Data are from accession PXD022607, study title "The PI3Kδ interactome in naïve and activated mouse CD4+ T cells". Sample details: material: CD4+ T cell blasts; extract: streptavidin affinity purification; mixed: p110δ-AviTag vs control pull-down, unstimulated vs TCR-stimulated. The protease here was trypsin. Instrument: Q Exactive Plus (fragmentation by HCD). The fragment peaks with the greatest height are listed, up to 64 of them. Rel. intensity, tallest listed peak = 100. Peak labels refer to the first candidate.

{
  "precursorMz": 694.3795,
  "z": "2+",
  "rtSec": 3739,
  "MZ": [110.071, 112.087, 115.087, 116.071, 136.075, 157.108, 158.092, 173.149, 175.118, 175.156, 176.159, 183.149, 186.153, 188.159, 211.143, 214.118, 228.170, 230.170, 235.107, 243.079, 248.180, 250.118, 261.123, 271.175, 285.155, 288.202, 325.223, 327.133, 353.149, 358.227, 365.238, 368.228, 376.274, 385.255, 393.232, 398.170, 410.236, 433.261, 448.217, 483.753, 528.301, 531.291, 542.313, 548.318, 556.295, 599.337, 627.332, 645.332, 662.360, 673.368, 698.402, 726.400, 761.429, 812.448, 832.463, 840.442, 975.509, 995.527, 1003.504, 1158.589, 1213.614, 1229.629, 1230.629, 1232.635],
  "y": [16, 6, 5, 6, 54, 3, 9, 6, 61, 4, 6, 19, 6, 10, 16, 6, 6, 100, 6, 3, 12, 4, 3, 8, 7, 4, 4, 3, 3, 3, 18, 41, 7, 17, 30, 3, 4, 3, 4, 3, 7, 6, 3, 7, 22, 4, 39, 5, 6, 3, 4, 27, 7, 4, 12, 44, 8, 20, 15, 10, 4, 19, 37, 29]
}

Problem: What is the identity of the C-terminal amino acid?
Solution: R, that is, arginine.

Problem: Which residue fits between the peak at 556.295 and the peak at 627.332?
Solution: Gap 71.037: alanine (A), residue mass 71.037.

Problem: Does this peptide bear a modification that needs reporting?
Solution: Yes. The peptide carries the following: a TMT 6/10/11-plex tag on the N-terminus.

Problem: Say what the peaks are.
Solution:
tag ion: 230.17
y(1): 175.12
immonium Y: 136.08
b(5): 840.44
y(3)-NH3: 368.23
b(3): 627.33
b(1): 393.23
b(4): 726.40
b(2): 556.30
y(8): 995.53
internal-PL-CO: 183.15
a(1): 365.24
y(3): 385.26
internal-PL: 211.14
b(6): 1003.50
y(7): 832.46
y(1)-NH3: 158.09
a(6): 975.51
y(2)-NH3: 271.18
a(2): 528.30
y(4): 548.32
internal-AVN: 285.16
y(6): 761.43
y(5): 662.36
immonium R-NH3: 112.09
internal-YA: 235.11
y(4)-NH3: 531.29
internal-VN: 214.12
y(5)-NH3: 645.33
a(5): 812.45
a(4): 698.40
y(2): 288.20
a(3): 599.34
internal-YAVN: 448.22
y(1)-H2O: 157.11
internal-YP: 261.12

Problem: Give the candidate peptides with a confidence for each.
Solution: (+229.16)-YYAVNYPLR
Confidence in the match: 99%